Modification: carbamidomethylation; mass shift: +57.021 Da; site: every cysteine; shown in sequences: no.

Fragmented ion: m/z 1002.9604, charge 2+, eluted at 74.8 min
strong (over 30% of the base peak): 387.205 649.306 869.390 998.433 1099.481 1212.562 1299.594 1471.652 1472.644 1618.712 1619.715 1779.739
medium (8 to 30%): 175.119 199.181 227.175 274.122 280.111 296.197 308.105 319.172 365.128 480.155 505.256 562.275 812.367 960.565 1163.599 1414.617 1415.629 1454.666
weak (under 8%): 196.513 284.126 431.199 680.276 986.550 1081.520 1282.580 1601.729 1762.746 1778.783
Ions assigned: 175.119 = y1, 319.172 = y3, 505.256 = y4, 562.275 = y5, 649.306 = y6, 812.367 = y7, 869.390 = y8, 998.433 = y9, 1099.481 = y10, 1212.562 = y11, 1299.594 = y12, 1414.617 = y13, 1471.652 = y14, 1618.712 = y15, 227.175 = b2, 387.205 = b3, 1282.580 = y12-NH3, 199.181 = a2, 274.122 = int(LC), 280.111 = int(CF-CO), 308.105 = int(CF), 365.128 = int(CFG), 480.155 = int(CFGD), 1619.715 = y15 iso1
Match: ILCFGDSLTEGYSGWGSR 99%
PTMs: only the fixed ones; Formula: C88H129N23O29S; Mass error: +0.8 ppm; Share of listed intensity explained: 76%; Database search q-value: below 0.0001; Species: Sordaria macrospora; Observed mass: 2003.906 Da; Order not fixed by the main ion series: G16-S17

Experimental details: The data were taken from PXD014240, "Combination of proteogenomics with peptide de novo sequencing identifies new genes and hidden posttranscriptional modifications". Sample source (organism): Sordaria macrospora. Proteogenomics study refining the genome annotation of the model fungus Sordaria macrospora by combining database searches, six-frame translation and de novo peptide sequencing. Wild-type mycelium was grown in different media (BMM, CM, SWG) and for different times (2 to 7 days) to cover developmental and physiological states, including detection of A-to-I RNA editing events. Digested with trypsin.